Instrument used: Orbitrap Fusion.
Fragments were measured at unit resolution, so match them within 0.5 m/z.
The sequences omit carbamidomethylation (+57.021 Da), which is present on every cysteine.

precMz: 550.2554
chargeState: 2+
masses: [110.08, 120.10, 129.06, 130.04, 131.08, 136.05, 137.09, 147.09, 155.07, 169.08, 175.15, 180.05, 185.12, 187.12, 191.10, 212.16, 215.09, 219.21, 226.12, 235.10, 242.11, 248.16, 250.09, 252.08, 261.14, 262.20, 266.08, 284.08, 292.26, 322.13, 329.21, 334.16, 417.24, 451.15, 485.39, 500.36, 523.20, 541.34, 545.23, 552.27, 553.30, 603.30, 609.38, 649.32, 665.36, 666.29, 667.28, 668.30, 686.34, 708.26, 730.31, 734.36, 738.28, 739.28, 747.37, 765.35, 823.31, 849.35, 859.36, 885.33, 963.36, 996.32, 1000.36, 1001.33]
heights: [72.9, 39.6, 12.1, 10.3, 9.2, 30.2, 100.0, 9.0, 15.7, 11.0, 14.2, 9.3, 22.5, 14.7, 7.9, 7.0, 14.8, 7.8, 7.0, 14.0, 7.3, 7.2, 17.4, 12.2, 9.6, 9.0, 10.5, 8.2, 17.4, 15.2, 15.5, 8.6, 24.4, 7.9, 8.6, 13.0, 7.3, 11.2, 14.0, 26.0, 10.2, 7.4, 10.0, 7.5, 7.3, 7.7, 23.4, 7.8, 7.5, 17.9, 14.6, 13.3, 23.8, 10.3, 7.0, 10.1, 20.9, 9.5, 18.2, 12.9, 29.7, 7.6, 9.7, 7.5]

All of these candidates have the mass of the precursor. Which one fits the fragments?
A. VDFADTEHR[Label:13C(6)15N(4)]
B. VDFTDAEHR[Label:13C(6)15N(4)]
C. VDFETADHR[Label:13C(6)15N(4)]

Answer: A

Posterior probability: 0.99
Matched peaks: 110.08 = immonium H | 120.10 = immonium F | 185.12 = y1 | 187.12 = a2 | 215.09 = b2 | 322.13 = y2 | 334.16 = a3 | 451.15 = y3 | 541.34 = parent-H2O²⁺ | 552.27 = y4 | 553.30 = y4 M+1 | 667.28 = y5 | 668.30 = y5 M+1 | 738.28 = y6 | 739.28 = y6 M+1 | 885.33 = y7 | 1000.36 = y8 | 1001.33 = y8 M+1